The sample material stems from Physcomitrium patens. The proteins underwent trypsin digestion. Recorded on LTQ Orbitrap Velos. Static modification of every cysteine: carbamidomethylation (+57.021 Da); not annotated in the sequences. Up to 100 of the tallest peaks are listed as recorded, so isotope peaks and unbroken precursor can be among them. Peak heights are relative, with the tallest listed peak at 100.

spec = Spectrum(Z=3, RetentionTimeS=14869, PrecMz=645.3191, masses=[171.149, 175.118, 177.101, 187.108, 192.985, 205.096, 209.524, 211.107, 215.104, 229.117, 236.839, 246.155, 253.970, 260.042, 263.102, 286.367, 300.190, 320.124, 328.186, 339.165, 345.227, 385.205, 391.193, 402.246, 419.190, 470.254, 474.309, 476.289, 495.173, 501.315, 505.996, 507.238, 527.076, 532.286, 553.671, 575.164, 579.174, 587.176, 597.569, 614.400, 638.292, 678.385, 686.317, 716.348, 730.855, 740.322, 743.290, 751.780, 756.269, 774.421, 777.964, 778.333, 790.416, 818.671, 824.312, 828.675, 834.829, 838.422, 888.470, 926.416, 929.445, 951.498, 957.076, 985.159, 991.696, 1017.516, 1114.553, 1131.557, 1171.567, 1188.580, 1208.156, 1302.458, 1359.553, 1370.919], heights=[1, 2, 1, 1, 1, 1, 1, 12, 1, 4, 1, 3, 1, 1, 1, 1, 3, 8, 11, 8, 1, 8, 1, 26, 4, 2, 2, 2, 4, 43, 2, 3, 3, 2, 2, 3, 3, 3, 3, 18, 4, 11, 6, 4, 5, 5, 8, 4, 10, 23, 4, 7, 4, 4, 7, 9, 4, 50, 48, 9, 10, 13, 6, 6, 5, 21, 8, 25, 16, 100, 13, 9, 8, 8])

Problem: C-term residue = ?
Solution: R, that is, arginine.

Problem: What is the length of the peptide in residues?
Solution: Number of residues: 18.

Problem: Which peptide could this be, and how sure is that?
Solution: [+42.0106]-SVVGFDVGNENCIVGVAR
Conf.: confident, 99%

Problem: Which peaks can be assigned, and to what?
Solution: 1188.580 (y(11)) | 888.470 (y(8)) | 501.315 (y(5)) | 402.246 (y(4)) | 1131.557 (y(10)) | 774.421 (y(7)) | 1017.516 (y(9)) | 614.400 (y(6)) | 211.107 (b(2)-H2O) | 328.186 (b(3)) | 320.124 (int(GFD)) | 385.205 (b(4)) | 419.190 (int(VGFD)) | 229.117 (b(2)) | 246.155 (y(2)) | 300.190 (a(3)) | 175.118 (y(1)) | 345.227 (y(3)) | 205.096 (int(GF)) | 263.102 (int(FD)) | 187.108 (int(DV-CO)) | 177.101 (int(GF-CO)) | 215.104 (int(DV))